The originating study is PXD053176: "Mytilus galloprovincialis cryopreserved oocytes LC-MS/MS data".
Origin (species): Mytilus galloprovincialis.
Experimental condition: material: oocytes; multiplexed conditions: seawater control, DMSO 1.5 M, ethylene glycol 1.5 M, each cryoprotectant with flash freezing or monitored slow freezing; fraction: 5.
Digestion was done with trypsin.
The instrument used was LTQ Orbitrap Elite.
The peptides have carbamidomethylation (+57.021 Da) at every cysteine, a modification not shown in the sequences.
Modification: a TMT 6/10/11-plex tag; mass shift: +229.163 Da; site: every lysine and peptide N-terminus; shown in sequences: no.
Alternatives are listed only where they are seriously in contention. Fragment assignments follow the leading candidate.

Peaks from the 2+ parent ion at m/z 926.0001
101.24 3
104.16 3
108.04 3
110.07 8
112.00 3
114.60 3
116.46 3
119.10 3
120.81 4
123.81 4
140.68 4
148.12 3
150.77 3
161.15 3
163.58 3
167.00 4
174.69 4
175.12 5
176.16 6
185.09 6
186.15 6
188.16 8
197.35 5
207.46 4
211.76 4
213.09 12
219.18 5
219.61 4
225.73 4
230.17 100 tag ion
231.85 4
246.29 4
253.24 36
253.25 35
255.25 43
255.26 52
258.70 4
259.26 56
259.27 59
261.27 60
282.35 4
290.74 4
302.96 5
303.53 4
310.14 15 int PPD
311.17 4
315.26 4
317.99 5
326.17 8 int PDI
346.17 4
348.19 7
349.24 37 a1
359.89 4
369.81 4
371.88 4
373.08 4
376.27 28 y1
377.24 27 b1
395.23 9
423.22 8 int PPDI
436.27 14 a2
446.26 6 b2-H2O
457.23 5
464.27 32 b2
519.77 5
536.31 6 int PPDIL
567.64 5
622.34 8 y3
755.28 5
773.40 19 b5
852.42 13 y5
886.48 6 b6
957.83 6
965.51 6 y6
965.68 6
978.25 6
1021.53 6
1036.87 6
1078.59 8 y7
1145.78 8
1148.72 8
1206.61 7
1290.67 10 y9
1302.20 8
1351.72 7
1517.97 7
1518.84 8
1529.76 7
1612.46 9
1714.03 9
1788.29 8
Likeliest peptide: FSPPDILTEMDK (99%)
Formula: C78[13C]8H137N15[15N]2O25S; Monoisotopic mass: 1849.9901 Da; Precursor mass error: -2.4 ppm; Explained intensity: 34%; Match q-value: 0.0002; Protein: Leucine-rich PPR motif-containing protein, mitochondrial (MGAL_10B060224, A0A8B6CJW3); Protein positions: 170-181; Species: Mytilus galloprovincialis; Precursor neutral mass: 1849.986 Da